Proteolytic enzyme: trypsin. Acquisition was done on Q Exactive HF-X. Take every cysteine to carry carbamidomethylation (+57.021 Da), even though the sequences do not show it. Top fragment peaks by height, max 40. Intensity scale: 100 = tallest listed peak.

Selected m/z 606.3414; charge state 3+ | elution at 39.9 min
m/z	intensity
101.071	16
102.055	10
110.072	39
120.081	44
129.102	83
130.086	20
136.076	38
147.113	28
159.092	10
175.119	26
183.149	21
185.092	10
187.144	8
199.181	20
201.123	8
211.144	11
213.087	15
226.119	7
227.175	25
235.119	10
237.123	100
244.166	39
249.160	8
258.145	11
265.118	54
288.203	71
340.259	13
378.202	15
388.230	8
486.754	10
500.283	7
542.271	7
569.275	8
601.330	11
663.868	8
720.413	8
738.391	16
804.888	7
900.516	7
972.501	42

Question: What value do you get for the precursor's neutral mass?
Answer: With 1.00728 as the proton mass, (m/z − 1.00728) × 3 = 1816.002 Da.

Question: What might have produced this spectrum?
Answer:
1. TYLLLIQPHHTPDLR	99%

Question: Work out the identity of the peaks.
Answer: 237.123 is a2, 288.203 is y2, 265.118 is b2, 972.501 is y8, 110.072 is imm. H, 136.076 is imm. Y, 175.119 is y1, 227.175 is int LL, 199.181 is int LL-CO, 738.391 is y6, 101.071 is imm. Q, 378.202 is b3, 213.087 is int PD, 340.259 is int LLL, 601.330 is y5, 185.092 is int PD-CO, 235.119 is int PH, 486.754 is y8^2+, 720.413 is y12^2+, 663.868 is y11^2+, 500.283 is y4, 226.119 is int QP, 542.271 is y9-NH3^2+

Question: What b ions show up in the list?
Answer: b2 and b3.

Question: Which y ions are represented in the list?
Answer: y1, y2, y4, y5, y6, y8, y11 and y12.

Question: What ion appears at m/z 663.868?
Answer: That peak, m/z 663.868, is y11^2+: the last 11 residues (LIQPHHTPDLR), charge 2+.